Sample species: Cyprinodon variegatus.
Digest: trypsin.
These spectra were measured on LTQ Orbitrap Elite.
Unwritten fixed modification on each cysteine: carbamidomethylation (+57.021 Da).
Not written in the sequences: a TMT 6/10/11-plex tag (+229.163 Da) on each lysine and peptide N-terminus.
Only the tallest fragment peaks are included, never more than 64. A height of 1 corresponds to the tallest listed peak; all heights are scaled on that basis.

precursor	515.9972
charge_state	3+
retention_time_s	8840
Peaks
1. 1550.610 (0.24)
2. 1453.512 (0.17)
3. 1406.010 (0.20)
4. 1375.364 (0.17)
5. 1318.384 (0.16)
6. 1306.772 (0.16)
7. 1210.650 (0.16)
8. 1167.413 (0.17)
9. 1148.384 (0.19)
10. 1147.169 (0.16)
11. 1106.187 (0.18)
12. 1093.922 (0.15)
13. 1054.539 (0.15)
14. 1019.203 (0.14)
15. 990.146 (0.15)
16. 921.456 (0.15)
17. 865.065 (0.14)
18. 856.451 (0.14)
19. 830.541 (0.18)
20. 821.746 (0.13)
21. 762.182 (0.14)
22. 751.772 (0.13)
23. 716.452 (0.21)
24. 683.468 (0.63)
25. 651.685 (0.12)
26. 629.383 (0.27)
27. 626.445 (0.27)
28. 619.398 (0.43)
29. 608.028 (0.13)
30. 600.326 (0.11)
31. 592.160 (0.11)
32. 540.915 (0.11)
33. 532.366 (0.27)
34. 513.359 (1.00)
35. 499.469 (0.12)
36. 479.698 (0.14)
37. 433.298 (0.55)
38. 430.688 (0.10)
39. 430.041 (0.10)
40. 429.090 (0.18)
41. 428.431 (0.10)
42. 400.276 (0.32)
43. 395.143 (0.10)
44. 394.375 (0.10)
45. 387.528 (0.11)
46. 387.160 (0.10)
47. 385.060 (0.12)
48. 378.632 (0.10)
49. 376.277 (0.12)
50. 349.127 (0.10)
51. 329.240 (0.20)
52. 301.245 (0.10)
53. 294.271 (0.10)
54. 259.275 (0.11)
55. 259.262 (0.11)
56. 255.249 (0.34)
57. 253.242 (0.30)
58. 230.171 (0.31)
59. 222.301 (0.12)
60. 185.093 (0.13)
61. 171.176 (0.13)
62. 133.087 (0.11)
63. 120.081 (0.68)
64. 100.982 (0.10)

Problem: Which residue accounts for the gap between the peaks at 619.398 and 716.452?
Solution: It works out to 97.054, which fits proline (P) (residue mass 97.053).

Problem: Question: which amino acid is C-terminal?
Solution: Lysine, i.e. K.

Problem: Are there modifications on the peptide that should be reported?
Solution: Modifications to report: none.

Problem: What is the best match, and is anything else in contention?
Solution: VALIGFPSVGK (almost certain, 99%)

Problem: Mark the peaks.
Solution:
- 376.277: y1+
- 433.298: y2+
- 532.366: y3+
- 619.398: y4+
- 716.452: y5+
- 329.240: b1+
- 400.276: b2+
- 513.359: b3+
- 626.445: b4+
- 683.468: b5+
- 830.541: b6+
- 301.245: a1+
- 120.081: immonium F
- 230.171: intact tag

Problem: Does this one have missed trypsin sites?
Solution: None were missed.